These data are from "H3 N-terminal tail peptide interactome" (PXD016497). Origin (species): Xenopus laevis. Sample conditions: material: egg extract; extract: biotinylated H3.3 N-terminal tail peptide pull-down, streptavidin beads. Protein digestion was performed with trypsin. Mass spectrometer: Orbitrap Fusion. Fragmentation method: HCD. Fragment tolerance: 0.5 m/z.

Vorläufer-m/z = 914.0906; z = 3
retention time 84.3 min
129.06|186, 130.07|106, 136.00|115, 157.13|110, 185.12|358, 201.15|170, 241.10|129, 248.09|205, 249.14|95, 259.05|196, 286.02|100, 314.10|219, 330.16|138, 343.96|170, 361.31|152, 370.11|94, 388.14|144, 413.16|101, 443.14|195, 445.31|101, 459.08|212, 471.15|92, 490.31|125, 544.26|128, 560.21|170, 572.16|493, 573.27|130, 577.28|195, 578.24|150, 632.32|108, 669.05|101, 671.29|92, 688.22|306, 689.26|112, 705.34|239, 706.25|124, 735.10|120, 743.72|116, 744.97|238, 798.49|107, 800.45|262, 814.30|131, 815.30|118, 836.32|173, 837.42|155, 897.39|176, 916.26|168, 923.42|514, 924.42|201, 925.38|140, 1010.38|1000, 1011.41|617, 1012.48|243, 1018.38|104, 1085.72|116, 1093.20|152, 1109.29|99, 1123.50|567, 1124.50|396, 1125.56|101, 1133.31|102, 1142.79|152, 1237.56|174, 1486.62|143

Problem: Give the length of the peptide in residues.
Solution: Its length is 25 residues.

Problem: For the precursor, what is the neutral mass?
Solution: It comes to 2739.250 Da, via (m/z − 1.00728) × 3.

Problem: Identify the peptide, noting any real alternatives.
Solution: IAEEEPMDTDQGSTLLSSMQSEITK [0.99]

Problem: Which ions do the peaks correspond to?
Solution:
248.09	y2
361.31	y3
490.31	y4
577.28	y5
705.34	y6
836.32	y7
923.42	y8
1010.38	y9
1123.50	y10
185.12	b2
314.10	b3
443.14	b4
572.16	b5
1018.38	b19 2+
129.06	y1-H2O
560.21	y5-NH3
688.22	y6-NH3
897.39	b8-H2O
743.72	b14-H2O 2+
157.13	a2
286.02	a3
800.45	b15-H2O 2+ or b7
573.27	b5 13C
689.26	y6-NH3 13C
706.25	y6 13C
924.42	y8 13C
1011.41	y9 13C
1124.50	y10 13C